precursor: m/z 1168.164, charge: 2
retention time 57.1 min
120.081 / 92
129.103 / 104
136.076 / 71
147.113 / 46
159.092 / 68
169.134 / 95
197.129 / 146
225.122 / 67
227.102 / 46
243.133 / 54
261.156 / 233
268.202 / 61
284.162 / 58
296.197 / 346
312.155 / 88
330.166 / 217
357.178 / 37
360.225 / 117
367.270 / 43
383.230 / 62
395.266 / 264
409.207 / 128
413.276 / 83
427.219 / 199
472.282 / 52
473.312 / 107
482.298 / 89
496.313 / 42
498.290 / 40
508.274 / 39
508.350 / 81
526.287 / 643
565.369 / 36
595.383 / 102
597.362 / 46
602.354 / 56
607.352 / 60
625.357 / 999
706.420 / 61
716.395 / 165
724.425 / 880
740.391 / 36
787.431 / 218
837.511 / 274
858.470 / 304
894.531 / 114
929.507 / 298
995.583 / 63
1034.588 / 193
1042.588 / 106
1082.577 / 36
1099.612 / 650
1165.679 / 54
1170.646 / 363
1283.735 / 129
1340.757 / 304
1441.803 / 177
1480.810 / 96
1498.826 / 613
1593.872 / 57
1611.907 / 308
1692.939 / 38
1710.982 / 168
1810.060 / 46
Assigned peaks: 129.103 is y1-H2O+, 147.113 is y1+, 169.134 is int. PV-CO, 197.129 is int. PV, 225.122 is b2-H2O+, 243.133 is b2+, 261.156 is y2+, 284.162 is int. SPV, 296.197 is int. PVV, 312.155 is b3-H2O+, 330.166 is b3+, 357.178 is int. NEL, 360.225 is y3+, 383.230 is int. SPVV, 395.266 is int. PVVV, 409.207 is b4-H2O+, 427.219 is b4+, 473.312 is y4+, 498.290 is a5+, 508.274 is b5-H2O+, 508.350 is int. PVVVI, 526.287 is b5+, 565.369 is int. PVVVIG, 597.362 is a6+, 602.354 is y5+, 607.352 is b6-H2O+, 625.357 is b6+, 706.420 is b7-H2O+, 716.395 is y6+, 724.425 is b7+, 787.431 is y7+, 837.511 is b8+, 858.470 is y8+, 894.531 is b9+, 929.507 is y9+, 995.583 is b10+, 1034.588 is b11-H2O+, 1042.588 is y10+, 1082.577 is y11-NH3+, 1099.612 is y11+, 1165.679 is b12+, 1170.646 is y12+, 1283.735 is y13+, 1340.757 is y14+, 1441.803 is y15+, 1480.810 is y16-H2O+, 1498.826 is y16+, 1611.907 is y17+, 1710.982 is y18+, 1810.060 is y19+
Possible identities:
- (+42.01)-SLSPVVVIGTGLAGLAAANELVNK [99%]
PTMs: acetylation on the N-terminus
Calculated monoisotopic mass: 2334.3159 Da
Explained intensity: 92%
Cleavages seen: 22 of 23
Protein: Fumarate reductase 1 (FRD1, P32614)
Protein positions: 2-25

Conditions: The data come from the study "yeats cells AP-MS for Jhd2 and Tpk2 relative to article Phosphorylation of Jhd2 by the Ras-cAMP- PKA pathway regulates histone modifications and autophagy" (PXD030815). Taxon: Saccharomyces cerevisiae. Experimental condition: material: affinity-purified protein complexes from cell lysate; medium: YPD rich medium; time: grown to OD600 1.0; extract: anti-FLAG or IgG bead affinity purification, on-bead trypsin digest. Proteins were subjected to digestion with trypsin. Acquisition details: instrument Q Exactive HF, fragmentation HCD.